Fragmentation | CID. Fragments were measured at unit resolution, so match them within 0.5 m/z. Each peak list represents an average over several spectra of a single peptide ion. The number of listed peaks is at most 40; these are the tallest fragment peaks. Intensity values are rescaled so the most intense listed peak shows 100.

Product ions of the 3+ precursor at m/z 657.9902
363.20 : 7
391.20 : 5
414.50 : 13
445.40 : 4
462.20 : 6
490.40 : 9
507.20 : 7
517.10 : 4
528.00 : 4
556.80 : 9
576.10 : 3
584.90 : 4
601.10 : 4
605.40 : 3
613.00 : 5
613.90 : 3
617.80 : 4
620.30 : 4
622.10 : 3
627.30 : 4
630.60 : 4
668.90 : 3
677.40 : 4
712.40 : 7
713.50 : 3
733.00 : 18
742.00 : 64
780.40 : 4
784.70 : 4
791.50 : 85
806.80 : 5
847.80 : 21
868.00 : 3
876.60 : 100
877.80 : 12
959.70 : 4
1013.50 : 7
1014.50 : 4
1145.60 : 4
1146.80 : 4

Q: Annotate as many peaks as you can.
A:
712.40 y6+
414.50 y7++ +D
1013.50 y8+ +W
507.20 y8++
556.80 y9++ +V
677.40 y11++ +QL
742.00 y12++ +E
791.50 y13++ +V
847.80 y14++ +L
876.60 y15++ +G
391.20 b4+
490.40 b5+ +V
959.70 b9+
1145.60 b10+ +W
733.00 y12-H2O++
713.50 y6+ M+1
1014.50 y8+ M+1

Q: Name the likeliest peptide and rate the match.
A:
1) GYGLVEQLVWDPTHSDR | confident

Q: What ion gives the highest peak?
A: The signal at m/z 876.60 corresponds to y15++, namely the last 15 residues (GLVEQLVWDPTHSDR), charge 2+.

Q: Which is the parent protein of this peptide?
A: THO complex subunit Tho3 (THO3, Q9USL1), residues 68 to 84.

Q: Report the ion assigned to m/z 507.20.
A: The signal at m/z 507.20 is annotated y8++: the last 8 residues (WDPTHSDR), charge 2+.

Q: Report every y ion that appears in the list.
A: y6, y7, y8, y9, y11, y12, y13, y14 and y15.